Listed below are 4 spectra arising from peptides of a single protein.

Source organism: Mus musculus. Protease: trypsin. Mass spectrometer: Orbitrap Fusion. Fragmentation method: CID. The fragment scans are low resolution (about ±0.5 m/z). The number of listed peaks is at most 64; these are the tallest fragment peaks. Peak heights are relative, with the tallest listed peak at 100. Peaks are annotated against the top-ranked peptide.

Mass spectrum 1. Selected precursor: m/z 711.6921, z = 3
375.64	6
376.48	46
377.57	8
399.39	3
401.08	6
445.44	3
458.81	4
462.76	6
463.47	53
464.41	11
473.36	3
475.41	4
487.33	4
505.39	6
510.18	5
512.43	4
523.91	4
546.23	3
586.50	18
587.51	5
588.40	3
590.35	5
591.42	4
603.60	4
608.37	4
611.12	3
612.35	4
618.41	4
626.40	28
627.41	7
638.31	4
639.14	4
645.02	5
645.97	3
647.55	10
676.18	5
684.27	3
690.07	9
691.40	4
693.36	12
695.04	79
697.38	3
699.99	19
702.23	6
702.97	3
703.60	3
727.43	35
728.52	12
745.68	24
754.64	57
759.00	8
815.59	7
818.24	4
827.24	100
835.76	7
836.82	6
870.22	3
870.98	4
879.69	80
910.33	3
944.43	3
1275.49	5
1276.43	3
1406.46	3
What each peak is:
* 376.48 = y1
* 463.47 = y2
* 626.40 = y3
* 727.43 = y4
* 702.23 = b6
* 944.43 = b8
* 546.23 = b9^2+
* 647.55 = b11^2+
* 754.64 = b13^2+
* 879.69 = b15^2+
* 608.37 = y3-H2O
* 586.50 = y8-H2O^2+
* 684.27 = b6-H2O
* 695.04 = b12-H2O^2+
* 745.68 = b13-H2O^2+
* 827.24 = b14-H2O^2+
* 377.57 = y1 M+1
* 464.41 = y2 M+1
* 627.41 = y3 M+1
* 728.52 = y4 M+1
ID: TPDQIM[Oxidation]ELFDSITYSK[TMT6plex]
Reliability: 0.95

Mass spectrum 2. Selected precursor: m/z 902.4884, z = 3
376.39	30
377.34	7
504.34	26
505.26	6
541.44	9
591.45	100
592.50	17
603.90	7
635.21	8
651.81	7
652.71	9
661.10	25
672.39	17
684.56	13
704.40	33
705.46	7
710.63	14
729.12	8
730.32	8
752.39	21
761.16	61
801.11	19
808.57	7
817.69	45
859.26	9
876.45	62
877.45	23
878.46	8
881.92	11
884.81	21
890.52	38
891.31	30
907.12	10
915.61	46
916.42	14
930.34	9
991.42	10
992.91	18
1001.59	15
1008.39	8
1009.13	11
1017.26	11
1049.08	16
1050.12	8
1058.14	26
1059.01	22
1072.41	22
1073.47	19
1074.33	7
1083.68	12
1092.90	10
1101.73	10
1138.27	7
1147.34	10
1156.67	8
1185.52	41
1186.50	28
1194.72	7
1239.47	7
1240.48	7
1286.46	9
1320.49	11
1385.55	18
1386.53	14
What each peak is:
* 376.39 = y1
* 504.34 = y2
* 591.45 = y3
* 704.40 = y4
* 890.52 = y6
* 991.42 = y7
* 603.90 = y9^2+
* 1320.49 = y10
* 661.10 = y10^2+
* 710.63 = y11^2+
* 761.16 = y12^2+
* 817.69 = y13^2+
* 915.61 = y15^2+
* 1147.34 = y19^2+
* 541.44 = b4
* 672.39 = b5
* 876.45 = b7
* 1072.41 = b9
* 1185.52 = b10
* 801.11 = b14^2+
* 1001.59 = b18^2+
* 1058.14 = b19^2+
* 1101.73 = b20^2+
* 808.57 = y13-H2O^2+
* 1138.27 = y19-H2O^2+
* 1194.72 = y20-H2O^2+
* 684.56 = b12-H2O^2+
* 1049.08 = b19-H2O^2+
* 1156.67 = b21-H2O^2+
* 377.34 = y1 M+1
* 505.26 = y2 M+1
* 592.50 = y3 M+1
* 705.46 = y4 M+1
* 877.45 = b7 M+1
* 1186.50 = b10 M+1
ID: WILQMGFPVITVNTNTGEISQK[TMT6plex]
Reliability: 0.99

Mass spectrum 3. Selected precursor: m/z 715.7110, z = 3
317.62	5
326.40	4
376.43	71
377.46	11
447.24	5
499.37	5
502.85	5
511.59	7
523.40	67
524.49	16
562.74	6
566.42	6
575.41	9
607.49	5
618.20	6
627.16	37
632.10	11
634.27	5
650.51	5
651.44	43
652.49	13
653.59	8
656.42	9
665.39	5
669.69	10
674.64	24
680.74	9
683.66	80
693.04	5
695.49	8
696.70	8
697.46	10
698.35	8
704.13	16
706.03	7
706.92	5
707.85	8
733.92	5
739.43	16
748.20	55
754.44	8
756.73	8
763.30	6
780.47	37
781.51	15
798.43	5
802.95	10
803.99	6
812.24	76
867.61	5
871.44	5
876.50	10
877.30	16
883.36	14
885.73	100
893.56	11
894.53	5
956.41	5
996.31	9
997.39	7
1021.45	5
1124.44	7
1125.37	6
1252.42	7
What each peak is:
* 376.43 = y1
* 523.40 = y2
* 651.44 = y3
* 326.40 = y3^2+
* 780.47 = y4
* 893.56 = y5
* 575.41 = y7^2+
* 632.10 = y8^2+
* 696.70 = y9^2+
* 754.44 = b6
* 883.36 = b7
* 1124.44 = b9
* 562.74 = b9^2+
* 627.16 = b10^2+
* 683.66 = b11^2+
* 748.20 = b12^2+
* 812.24 = b13^2+
* 885.73 = b14^2+
* 566.42 = y7-H2O^2+
* 674.64 = b11-H2O^2+
* 802.95 = b13-H2O^2+
* 876.50 = y5-NH3 or b14-H2O^2+
* 377.46 = y1 M+1
* 524.49 = y2 M+1
* 652.49 = y3 M+1
* 781.51 = y4 M+1
* 894.53 = y5 M+1
* 1125.37 = b9 M+1
ID: RFSSEFELQQLEQFK[TMT6plex]
Reliability: 0.99

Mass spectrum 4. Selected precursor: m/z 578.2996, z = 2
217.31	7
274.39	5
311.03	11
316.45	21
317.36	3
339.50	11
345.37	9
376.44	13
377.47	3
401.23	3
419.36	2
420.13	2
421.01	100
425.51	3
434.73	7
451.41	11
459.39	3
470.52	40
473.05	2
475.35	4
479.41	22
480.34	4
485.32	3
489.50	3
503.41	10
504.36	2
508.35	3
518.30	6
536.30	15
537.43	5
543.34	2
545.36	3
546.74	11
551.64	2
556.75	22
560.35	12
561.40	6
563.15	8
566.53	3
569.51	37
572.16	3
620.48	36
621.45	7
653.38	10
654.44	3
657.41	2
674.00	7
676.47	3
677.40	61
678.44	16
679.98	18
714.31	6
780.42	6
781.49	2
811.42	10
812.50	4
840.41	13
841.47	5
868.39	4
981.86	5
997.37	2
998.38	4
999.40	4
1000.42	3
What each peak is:
* 376.44 = y1
* 620.48 = y3
* 677.40 = y4
* 339.50 = y4^2+
* 840.41 = y5
* 421.01 = y5^2+
* 470.52 = y6^2+
* 217.31 = b2
* 316.45 = b3
* 479.41 = b4
* 536.30 = b5
* 780.42 = b7
* 518.30 = b5-H2O
* 451.41 = a4
* 569.51 = p-H2O^2+
* 377.47 = y1 M+1
* 480.34 = b4 M+1
* 537.43 = b5 M+1
* 621.45 = y3 M+1
* 678.44 = y4 M+1
* 781.49 = b7 M+1
* 841.47 = y5 M+1
ID: SEVYGPM[Oxidation]K[TMT6plex]
Reliability: 0.90
Lower-ranked matches: SEVYGP[Oxidation]MK[TMT6plex] - 0.05
Same sequence; the site is what is uncertain.

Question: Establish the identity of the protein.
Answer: Aminopeptidase N (Anpep, P97449).

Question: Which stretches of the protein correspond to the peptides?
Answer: TPDQIMELFDSITYSK (463-478), WILQMGFPVITVNTNTGEISQK (543-564), SEVYGPMK (711-718), RFSSEFELQQLEQFK (907-921).

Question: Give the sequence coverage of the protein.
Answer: The protein has 966 residues and they cover 61 of them (6%).